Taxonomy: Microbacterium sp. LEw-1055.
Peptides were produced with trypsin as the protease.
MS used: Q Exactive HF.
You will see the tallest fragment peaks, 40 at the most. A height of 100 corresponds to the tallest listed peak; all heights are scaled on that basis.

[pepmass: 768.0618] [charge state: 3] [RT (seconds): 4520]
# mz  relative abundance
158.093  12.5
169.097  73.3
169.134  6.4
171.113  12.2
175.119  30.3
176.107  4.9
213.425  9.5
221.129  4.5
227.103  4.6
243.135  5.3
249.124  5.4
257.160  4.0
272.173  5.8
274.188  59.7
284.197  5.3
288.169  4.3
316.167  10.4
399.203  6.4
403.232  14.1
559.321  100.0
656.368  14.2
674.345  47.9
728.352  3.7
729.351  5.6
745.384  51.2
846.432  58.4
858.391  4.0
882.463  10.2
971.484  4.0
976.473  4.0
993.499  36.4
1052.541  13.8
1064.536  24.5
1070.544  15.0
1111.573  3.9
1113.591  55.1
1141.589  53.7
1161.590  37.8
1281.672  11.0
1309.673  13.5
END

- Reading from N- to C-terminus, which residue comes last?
  The residue is arginine (R).

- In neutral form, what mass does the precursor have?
  Neutral mass = 3 × (m/z − 1.00728) = 2301.164 Da.

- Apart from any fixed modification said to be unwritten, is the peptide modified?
  Negative.

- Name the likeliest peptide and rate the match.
  GLLESRPETSAPAFTADGVEVR
Confidence: 0.99

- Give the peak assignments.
  158.093 (y1-NH3) | 169.097 (int. AP) | 171.113 (b2) | 175.119 (y1) | 221.129 (int. FT-CO) | 227.103 (int. PE) | 243.135 (int. LE) | 249.124 (int. FT) | 257.160 (y2-NH3) | 274.188 (y2) | 284.197 (b3) | 316.167 (int. PAF) | 403.232 (y3) | 559.321 (y5) | 656.368 (b6) | 674.345 (y6) | 728.352 (y7-NH3) | 745.384 (y7) | 846.432 (y8) | 882.463 (b8) | 976.473 (y9-NH3) | 993.499 (y9) | 1052.541 (b10-H2O) | 1064.536 (y10) | 1070.544 (b10) | 1113.591 (a11) | 1141.589 (b11) | 1161.590 (y11) | 1281.672 (a13) | 1309.673 (b13)

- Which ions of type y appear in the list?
  y1, y2, y3, y5, y6, y7, y8, y9, y10 and y11.

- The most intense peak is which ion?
  Peak at m/z 559.321, assigned y5: the last 5 residues (GVEVR), charge 1+.

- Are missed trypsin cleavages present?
  The peptide contains none.